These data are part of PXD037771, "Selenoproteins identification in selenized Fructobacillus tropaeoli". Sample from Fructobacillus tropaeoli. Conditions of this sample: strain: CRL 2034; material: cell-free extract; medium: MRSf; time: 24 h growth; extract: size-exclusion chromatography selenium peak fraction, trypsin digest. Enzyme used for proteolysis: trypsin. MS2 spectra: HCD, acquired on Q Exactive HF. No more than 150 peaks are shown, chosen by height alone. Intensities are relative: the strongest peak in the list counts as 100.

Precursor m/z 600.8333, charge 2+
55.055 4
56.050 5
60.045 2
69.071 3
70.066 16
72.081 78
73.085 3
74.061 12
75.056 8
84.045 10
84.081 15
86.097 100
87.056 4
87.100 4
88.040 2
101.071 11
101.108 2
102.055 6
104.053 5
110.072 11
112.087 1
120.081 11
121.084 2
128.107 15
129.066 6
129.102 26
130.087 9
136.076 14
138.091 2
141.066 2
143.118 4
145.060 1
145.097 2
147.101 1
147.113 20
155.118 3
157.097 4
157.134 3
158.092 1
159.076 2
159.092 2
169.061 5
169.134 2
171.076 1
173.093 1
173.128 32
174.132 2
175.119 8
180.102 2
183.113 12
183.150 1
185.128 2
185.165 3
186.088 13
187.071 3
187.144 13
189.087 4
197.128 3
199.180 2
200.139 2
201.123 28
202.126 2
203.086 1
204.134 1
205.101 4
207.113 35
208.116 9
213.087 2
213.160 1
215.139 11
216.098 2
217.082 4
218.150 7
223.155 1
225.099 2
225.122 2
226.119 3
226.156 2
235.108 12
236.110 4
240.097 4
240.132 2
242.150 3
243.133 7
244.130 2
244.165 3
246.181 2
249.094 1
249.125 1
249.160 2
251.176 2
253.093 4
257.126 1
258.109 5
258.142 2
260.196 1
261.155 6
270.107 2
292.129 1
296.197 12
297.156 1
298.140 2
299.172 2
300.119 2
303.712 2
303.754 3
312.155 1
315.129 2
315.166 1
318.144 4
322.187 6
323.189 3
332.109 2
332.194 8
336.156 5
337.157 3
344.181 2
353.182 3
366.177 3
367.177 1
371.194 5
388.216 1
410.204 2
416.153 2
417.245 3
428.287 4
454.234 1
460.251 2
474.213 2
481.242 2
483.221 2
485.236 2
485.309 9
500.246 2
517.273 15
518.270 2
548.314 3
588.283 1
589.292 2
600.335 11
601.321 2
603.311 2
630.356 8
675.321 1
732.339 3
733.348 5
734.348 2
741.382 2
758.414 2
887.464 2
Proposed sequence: VTIEQLGQANK (very strong, 99%)
Elemental formula: C51H89N15O18
Monoisotopic mass: 1199.6510 Da
Cleavages seen: 9 of 10
Precursor neutral mass: 1199.652 Da
Order not shown by the fragments: V1-T2
Assigned peaks: 86.097 = immonium L/I | 72.081 = immonium V | 173.128 = a2 | 201.123 = b2 | 129.102 = y1-H2O | 147.113 = y1 | 84.081 = immonium K-NH3 | 517.273 = y5 | 187.144 = internal TI-CO | 186.088 = internal GQ | 74.061 = immonium T | 183.113 = b2-H2O | 296.197 = b3-H2O | 215.139 = internal TI | 101.071 = immonium Q | 84.045 = immonium E-H2O | 130.087 = y1-NH3 | 332.194 = y3 | 630.356 = y6 | 243.133 = internal IE | 261.155 = y2 | 102.055 = immonium E | 371.194 = y7-NH3^2 | 258.109 = internal EQ | 87.056 = immonium N | 87.100 = immonium L/I isotope | 240.097 = internal EQ-H2O | 73.085 = immonium V isotope | 197.128 = internal TI-H2O | 242.150 = internal QL | 244.130 = y2-NH3 | 174.132 = a2 isotope | 758.414 = y7 | 299.172 = internal QLG | 741.382 = y7-NH3 | 225.122 = internal IE-H2O | 460.251 = y4 | 202.126 = b2 isotope | 887.464 = y8 | 344.181 = internal TIE | 101.108 = immonium K | 500.246 = y5-NH3 | 257.126 = internal GQA | 158.092 = internal GQ-CO | 315.166 = y3-NH3